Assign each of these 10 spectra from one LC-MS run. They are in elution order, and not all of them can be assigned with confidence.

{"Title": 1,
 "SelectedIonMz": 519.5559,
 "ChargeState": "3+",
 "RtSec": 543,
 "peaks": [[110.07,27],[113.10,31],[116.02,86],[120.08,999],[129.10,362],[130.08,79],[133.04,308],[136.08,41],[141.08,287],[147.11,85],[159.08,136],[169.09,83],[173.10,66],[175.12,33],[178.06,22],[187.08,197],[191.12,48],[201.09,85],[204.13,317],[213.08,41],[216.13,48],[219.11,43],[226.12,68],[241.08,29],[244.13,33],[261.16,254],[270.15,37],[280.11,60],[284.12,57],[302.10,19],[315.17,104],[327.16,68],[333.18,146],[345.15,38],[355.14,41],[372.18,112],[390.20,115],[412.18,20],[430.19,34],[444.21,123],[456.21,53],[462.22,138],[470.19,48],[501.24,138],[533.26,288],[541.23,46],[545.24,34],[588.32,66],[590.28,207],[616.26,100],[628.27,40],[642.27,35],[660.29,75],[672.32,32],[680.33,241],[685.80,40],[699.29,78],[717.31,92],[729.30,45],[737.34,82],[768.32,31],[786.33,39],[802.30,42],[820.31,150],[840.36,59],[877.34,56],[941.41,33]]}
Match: ADDKE[+57.0215]TC[+57.0215]FAEEGK, about even; or ADDK[+57.0215]ETC[+57.0215]FAEEGK, less likely
Interpreted peaks, taking the likeliest candidate: 147.11 (y1); 204.13 (y2); 333.18 (y3); 462.22 (y4); 533.26 (y5); 680.33 (y6); 840.36 (y7); 941.41 (y8); 685.80 (y11(2+)); 302.10 (b3); 430.19 (b4); 616.26 (b5); 717.31 (b6); 877.34 (b7); 129.10 (y1-18); 130.08 (y1-17); 315.17 (y3-18); 444.21 (y4-18); 412.18 (b4-18); 699.29 (b6-18); 191.12 (FA-28 internal); 219.11 (FA internal); 120.08 (F immonium); 133.04 (C(cam) immonium)

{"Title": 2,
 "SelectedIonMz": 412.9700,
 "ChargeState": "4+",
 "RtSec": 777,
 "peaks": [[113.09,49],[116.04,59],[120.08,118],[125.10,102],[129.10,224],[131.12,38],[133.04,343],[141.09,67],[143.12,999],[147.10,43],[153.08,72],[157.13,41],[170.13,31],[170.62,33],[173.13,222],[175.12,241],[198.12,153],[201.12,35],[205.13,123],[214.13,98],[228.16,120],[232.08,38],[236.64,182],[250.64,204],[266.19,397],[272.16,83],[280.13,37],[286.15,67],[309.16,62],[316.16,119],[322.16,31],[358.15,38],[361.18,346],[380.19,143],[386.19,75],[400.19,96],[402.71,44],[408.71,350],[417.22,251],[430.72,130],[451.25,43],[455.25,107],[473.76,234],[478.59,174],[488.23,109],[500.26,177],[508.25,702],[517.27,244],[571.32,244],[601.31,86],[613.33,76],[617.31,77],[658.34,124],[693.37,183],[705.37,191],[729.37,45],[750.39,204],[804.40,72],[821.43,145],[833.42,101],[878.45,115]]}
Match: unidentified

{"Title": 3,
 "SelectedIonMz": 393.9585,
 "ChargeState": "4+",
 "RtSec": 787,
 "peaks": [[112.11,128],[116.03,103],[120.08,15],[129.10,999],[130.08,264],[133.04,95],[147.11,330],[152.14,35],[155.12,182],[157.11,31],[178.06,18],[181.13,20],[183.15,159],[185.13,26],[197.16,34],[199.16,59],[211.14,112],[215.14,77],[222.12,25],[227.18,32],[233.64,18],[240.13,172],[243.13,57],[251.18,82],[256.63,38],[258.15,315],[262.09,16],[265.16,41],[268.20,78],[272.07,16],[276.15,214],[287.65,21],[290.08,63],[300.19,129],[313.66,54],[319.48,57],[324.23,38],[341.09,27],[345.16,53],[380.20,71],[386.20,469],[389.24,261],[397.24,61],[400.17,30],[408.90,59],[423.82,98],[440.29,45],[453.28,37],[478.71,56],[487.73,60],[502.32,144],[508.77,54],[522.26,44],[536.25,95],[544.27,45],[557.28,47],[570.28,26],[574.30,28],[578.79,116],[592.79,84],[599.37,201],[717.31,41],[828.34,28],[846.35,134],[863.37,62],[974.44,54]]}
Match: [+26.0157]-LKEC[+57.0215]C[+57.0215]EKPLLEK, highly likely
Interpreted peaks: 147.11 (y1); 276.15 (y2); 389.24 (y3); 502.32 (y4); 599.37 (y5); 300.19 (y5(2+)); 397.24 (b3); 557.28 (b4); 717.31 (b5); 846.35 (b6); 974.44 (b7); 487.73 (b7(2+)); 536.25 (b8(2+)); 592.79 (b9(2+)); 129.10 (y1-18); 258.15 (y2-18); 251.18 (b2-17); 828.34 (b6-18); 324.23 (PLL internal); 133.04 (C(cam) immonium)

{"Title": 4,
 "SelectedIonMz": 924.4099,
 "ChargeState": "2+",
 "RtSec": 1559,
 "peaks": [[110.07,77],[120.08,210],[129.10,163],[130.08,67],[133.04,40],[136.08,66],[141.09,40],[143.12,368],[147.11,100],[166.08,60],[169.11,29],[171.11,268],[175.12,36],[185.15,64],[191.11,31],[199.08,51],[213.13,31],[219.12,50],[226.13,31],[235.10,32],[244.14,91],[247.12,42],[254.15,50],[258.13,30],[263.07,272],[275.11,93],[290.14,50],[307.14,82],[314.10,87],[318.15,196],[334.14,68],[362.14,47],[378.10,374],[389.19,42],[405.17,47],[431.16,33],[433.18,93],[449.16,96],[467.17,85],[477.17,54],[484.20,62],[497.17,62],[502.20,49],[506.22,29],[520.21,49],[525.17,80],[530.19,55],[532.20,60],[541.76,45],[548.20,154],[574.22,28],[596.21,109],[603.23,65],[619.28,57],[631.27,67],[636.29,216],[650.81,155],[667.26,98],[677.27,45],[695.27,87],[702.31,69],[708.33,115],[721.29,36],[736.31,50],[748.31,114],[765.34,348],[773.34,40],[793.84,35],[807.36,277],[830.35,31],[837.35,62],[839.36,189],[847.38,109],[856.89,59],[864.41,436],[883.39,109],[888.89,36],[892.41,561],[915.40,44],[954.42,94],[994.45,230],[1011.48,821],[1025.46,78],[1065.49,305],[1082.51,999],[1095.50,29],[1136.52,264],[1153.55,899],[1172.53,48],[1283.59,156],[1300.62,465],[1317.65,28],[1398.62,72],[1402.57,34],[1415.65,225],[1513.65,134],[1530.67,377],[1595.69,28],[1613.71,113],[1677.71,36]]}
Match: AVMDDFAAFVEK[+57.0215]C[+57.0215]C[+57.0215]K, less likely; or AVMD[+57.0215]DFAAFVEKC[+57.0215]C[+57.0215]K, less likely; or AVMDD[+57.0215]FAAFVEKC[+57.0215]C[+57.0215]K, less likely
Interpreted peaks, taking the likeliest candidate: 147.11 (y1); 307.14 (y2); 467.17 (y3); 1677.71 (y13); 839.36 (y13(2+)); 888.89 (y14(2+)); 171.11 (b2); 532.20 (b5); 129.10 (y1-18); 449.16 (y3-18); 830.35 (y13-18(2+)); 143.12 (a2); 915.40 (precursor-18(2+)); 120.08 (F immonium); 133.04 (C(cam) immonium)

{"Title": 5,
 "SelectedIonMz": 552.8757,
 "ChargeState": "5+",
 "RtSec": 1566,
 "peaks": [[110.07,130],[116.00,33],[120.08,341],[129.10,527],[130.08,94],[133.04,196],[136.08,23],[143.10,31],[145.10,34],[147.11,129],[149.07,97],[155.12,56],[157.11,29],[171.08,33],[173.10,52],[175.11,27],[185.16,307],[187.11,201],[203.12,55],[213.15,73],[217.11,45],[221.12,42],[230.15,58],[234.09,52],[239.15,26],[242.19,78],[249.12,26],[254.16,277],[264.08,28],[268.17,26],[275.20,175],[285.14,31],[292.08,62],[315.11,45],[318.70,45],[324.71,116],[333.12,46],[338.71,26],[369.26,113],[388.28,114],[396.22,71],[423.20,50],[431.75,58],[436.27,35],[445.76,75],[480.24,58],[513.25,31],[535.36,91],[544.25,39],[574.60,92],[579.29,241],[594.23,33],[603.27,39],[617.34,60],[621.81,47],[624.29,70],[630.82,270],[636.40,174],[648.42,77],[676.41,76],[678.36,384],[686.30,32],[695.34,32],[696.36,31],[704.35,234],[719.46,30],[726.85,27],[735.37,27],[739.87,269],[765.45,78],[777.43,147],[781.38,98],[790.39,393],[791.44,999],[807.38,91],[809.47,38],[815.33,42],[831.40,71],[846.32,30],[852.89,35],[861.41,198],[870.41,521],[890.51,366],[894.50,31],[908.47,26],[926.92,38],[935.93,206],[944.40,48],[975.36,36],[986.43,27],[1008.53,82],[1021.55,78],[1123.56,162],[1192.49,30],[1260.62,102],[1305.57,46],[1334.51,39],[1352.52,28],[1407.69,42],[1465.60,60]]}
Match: LVRPE[-18.0106]VDVMC[+57.0215]TAFHDNEETFLKK, more likely than not
Interpreted peaks: 147.11 (y1); 535.36 (y4); 636.40 (y5); 765.45 (y6); 894.50 (y7); 1008.53 (y8); 1123.56 (y9); 1260.62 (y10); 630.82 (y10(2+)); 1407.69 (y11); 704.35 (y11(2+)); 739.87 (y12(2+)); 790.39 (y13(2+)); 870.41 (y14(2+)); 935.93 (y15(2+)); 624.29 (y15(3+)); 676.41 (b6); 338.71 (b6(2+)); 791.44 (b7); 396.22 (b7(2+)); 890.51 (b8); 445.76 (b8(2+)); 1021.55 (b9); 129.10 (y1-18); 621.81 (y10-18(2+)); 695.34 (y11-18(2+)); 781.38 (y13-18(2+)); 861.41 (y14-18(2+)); 926.92 (y15-18(2+)); 648.42 (a6); 242.19 (LK internal); 249.12 (TF internal); 254.16 (RP internal); 264.08 (MC[+57.0215]-28 internal); 285.14 (FH internal); 292.08 (MC[+57.0215] internal); 315.11 (C[+57.0215]TA-18 internal); 333.12 (C[+57.0215]TA internal); 110.07 (H immonium); 120.08 (F immonium); 133.04 (C(cam) immonium)

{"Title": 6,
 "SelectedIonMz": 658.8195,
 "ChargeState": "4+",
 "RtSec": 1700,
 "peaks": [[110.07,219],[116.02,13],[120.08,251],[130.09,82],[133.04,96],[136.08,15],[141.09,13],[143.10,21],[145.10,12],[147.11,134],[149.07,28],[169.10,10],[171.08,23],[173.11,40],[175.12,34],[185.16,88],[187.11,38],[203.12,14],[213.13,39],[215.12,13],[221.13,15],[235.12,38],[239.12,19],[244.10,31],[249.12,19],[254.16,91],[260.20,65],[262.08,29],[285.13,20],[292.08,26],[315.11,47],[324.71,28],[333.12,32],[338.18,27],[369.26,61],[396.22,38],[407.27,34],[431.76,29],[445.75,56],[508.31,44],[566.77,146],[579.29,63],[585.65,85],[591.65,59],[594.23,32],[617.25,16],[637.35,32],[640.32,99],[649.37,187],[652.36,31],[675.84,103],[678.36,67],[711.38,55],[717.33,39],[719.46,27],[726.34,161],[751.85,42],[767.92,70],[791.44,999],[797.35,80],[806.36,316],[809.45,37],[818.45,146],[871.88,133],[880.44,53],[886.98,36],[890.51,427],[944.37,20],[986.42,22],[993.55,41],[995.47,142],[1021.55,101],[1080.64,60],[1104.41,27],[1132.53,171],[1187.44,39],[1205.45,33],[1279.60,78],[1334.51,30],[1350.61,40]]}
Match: LVRPEVD[-18.0106]VMC[+57.0215]TAFHDNEETFLK, about even; or LVRPE[-18.0106]VDVMC[+57.0215]TAFHDNEETFLK, less likely
Interpreted peaks, taking the likeliest candidate: 147.11 (y1); 260.20 (y2); 407.27 (y3); 508.31 (y4); 637.35 (y5); 880.44 (y7); 995.47 (y8); 1132.53 (y9); 566.77 (y9(2+)); 1279.60 (y10); 726.34 (y12(2+)); 806.36 (y13(2+)); 871.88 (y14(2+)); 369.26 (b3); 791.44 (b7); 396.22 (b7(2+)); 890.51 (b8); 1021.55 (b9); 130.09 (y1-17); 717.33 (y12-18(2+)); 797.35 (y13-18(2+)); 993.55 (a9); 221.13 (TF-28 internal); 249.12 (TF internal); 254.16 (RP internal); 262.08 (C[+57.0215]T internal); 285.13 (FH internal); 292.08 (MC[+57.0215] internal); 315.11 (C[+57.0215]TA-18 internal); 333.12 (C[+57.0215]TA internal); 110.07 (H immonium); 120.08 (F immonium); 133.04 (C(cam) immonium)

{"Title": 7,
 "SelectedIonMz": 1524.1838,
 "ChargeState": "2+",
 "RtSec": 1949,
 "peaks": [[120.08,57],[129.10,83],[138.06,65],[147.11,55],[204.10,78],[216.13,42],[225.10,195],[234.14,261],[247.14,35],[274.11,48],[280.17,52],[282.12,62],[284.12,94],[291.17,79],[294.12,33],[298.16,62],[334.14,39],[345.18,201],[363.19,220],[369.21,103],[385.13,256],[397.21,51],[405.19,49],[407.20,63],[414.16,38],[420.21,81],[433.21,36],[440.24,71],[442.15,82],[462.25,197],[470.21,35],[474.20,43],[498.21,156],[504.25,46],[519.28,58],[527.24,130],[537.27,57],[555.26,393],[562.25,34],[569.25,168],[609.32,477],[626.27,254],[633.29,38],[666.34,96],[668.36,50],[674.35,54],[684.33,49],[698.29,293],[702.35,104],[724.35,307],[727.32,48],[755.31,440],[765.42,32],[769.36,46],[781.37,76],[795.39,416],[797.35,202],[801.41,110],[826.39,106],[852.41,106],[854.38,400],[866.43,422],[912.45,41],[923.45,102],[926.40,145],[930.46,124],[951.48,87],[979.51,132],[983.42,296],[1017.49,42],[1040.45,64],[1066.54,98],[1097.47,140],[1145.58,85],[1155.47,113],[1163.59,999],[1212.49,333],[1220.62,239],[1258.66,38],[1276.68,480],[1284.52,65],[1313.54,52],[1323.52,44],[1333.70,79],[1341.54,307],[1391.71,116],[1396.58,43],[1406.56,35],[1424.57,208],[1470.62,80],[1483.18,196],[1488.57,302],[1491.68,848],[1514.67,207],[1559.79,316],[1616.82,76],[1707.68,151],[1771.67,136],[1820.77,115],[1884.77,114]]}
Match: SHC[+57.0215]IAE[+57.0215]VENDEM[+15.9949]PADLPSLAADFVESK, about even; or SHC[+57.0215]IAEVE[+57.0215]NDEM[+15.9949]PADLPSLAADFVESK, less likely; or SHC[+57.0215]IAEVEND[+57.0215]EM[+15.9949]PADLPSLAADFVESK, less likely; or SHC[+57.0215]IAEVENDE[+57.0215]M[+15.9949]PADLPSLAADFVESK, less likely
Interpreted peaks, taking the likeliest candidate: 147.11 (y1); 234.14 (y2); 363.19 (y3); 462.25 (y4); 609.32 (y5); 724.35 (y6); 795.39 (y7); 866.43 (y8); 979.51 (y9); 1066.54 (y10); 1163.59 (y11); 1276.68 (y12); 1391.71 (y13); 1559.79 (y15); 225.10 (b2); 385.13 (b3); 498.21 (b4); 569.25 (b5); 755.31 (b6); 854.38 (b7); 983.42 (b8); 1097.47 (b9); 1212.49 (b10); 1341.54 (b11); 1488.57 (b12); 1884.77 (b16); 129.10 (y1-18); 216.13 (y2-18); 345.18 (y3-18); 1145.58 (y11-18); 1258.66 (y12-18); 1323.52 (b11-18); 1424.57 (b12-64); 1707.68 (b15-64); 1820.77 (b16-64); 727.32 (a6); 826.39 (a7); 1313.54 (a11); 247.14 (FV internal); 284.12 (PAD internal); 334.14 (ADF internal); 369.21 (PSLA internal); 397.21 (PADL internal); 433.21 (ADFV internal); 120.08 (F immonium)

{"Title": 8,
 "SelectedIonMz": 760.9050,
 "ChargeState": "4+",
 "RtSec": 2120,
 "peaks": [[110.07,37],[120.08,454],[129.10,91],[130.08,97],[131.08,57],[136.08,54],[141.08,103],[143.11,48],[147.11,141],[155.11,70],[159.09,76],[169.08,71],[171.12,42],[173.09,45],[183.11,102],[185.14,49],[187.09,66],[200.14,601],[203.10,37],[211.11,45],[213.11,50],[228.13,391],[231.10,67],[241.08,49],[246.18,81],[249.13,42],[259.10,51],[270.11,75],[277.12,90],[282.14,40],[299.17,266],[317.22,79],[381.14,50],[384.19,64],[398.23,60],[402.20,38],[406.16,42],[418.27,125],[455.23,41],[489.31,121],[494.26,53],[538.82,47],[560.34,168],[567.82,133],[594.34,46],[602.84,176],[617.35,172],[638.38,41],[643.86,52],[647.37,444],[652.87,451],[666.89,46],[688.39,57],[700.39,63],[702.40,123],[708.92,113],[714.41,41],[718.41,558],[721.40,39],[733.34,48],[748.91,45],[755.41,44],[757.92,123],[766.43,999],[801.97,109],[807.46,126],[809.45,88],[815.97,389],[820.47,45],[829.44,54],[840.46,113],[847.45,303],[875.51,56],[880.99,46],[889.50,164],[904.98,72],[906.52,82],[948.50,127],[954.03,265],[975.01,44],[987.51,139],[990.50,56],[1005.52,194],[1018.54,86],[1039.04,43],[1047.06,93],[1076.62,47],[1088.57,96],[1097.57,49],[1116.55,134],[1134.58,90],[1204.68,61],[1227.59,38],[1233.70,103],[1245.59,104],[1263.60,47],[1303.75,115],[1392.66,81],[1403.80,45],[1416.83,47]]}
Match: unknown

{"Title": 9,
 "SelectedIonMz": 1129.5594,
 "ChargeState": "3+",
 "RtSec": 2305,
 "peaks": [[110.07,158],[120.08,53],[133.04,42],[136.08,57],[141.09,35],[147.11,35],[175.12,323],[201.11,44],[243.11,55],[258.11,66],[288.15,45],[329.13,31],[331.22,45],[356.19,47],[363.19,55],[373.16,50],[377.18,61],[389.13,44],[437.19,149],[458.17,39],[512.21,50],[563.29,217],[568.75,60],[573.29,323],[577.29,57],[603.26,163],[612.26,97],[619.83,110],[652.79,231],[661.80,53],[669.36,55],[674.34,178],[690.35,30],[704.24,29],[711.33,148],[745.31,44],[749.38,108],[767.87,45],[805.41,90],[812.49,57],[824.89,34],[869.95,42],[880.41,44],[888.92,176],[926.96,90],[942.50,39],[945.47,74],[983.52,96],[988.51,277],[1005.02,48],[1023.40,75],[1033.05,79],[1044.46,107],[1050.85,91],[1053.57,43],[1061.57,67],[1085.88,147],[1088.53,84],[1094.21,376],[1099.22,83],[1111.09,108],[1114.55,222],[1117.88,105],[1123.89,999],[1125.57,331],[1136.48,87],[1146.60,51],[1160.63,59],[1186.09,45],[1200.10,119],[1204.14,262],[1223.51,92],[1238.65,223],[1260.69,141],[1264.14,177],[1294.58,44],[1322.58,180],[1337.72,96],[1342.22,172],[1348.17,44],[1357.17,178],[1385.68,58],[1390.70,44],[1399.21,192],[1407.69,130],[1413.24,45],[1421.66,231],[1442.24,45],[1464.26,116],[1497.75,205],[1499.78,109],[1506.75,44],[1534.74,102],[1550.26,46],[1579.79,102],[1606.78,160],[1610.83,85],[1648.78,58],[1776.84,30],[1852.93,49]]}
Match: RMPC[+57.0215]AEDYLSVVLNQLC[+57.0215]VLHEK[+57.0215]TPVSDR, about even; or RMPC[+57.0215]AEDYLSVVLNQLC[+57.0215]VLHE[+57.0215]KTPVSDR, less likely
Interpreted peaks, taking the likeliest candidate: 175.12 (y1); 377.18 (y3); 674.34 (y6); 988.51 (y8); 1125.57 (y9); 563.29 (y9(2+)); 1238.65 (y10); 619.83 (y10(2+)); 1337.72 (y11); 669.36 (y11(2+)); 1497.75 (y12); 749.38 (y12(2+)); 1610.83 (y13); 869.95 (y14(2+)); 1852.93 (y15); 983.52 (y16(2+)); 1033.05 (y17(2+)); 1550.26 (y26(2+)); 288.15 (b2); 745.31 (b6); 373.16 (b6(2+)); 1023.40 (b8); 512.21 (b8(2+)); 1136.48 (b9); 568.75 (b9(2+)); 1223.51 (b10); 612.26 (b10(2+)); 1322.58 (b11); 661.80 (b11(2+)); 1421.66 (b12); 711.33 (b12(2+)); 1534.74 (b13); 767.87 (b13(2+)); 1648.78 (b14); 824.89 (b14(2+)); 1776.84 (b15); 888.92 (b15(2+)); 945.47 (b16(2+)); 1357.17 (b22(2+)); 1407.69 (b23(2+)); 1606.78 (b27(2+)); 603.26 (b10-18(2+)); 652.79 (b11-18(2+)); 880.41 (b15-17(2+)); 1348.17 (b22-18(2+)); 1506.75 (a13); 1123.89 (precursor-17(3+)); 329.13 (PC[+57.0215]A internal); 356.19 (LNQ internal); 389.13 (MPC[+57.0215] internal); 458.17 (PC[+57.0215]AE internal); 110.07 (H immonium); 133.04 (C(cam) immonium); 136.08 (Y immonium)

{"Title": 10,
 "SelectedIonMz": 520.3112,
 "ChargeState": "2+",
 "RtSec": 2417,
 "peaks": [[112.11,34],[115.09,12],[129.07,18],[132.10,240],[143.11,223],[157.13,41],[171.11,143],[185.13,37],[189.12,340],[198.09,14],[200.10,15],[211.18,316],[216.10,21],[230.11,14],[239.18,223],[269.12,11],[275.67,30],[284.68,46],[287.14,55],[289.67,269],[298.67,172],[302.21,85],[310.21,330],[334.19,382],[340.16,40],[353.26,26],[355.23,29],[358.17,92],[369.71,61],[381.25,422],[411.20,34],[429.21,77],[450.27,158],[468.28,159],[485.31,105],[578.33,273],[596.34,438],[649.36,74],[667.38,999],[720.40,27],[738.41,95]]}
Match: [+26.0157]-LVAASQAALGL, highly likely
Interpreted peaks: 132.10 (y1); 189.12 (y2); 302.21 (y3); 239.18 (b2); 310.21 (b3); 381.25 (b4); 468.28 (b5); 596.34 (b6); 667.38 (b7); 738.41 (b8); 171.11 (y2-18); 355.23 (y4-18); 450.27 (b5-18); 578.33 (b6-18); 649.36 (b7-18); 720.40 (b8-18); 112.11 (a1); 211.18 (a2); 353.26 (a4); 157.13 (AL-28 internal); 185.13 (AL internal); 198.09 (SQ-18 internal); 200.10 (QA internal); 216.10 (SQ internal); 230.11 (AAS internal); 269.12 (ASQ-18 internal); 287.14 (ASQ internal); 358.17 (AASQ internal)

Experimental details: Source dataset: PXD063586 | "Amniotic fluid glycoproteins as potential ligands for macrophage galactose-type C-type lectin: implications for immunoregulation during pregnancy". Taxonomy: Homo sapiens. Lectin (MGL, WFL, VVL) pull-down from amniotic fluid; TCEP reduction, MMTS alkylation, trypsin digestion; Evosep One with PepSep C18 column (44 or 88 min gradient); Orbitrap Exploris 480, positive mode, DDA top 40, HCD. Sample conditions: material: amniotic fluid. Proteins were proteolysed with trypsin. Spectra were acquired on Orbitrap Exploris 480.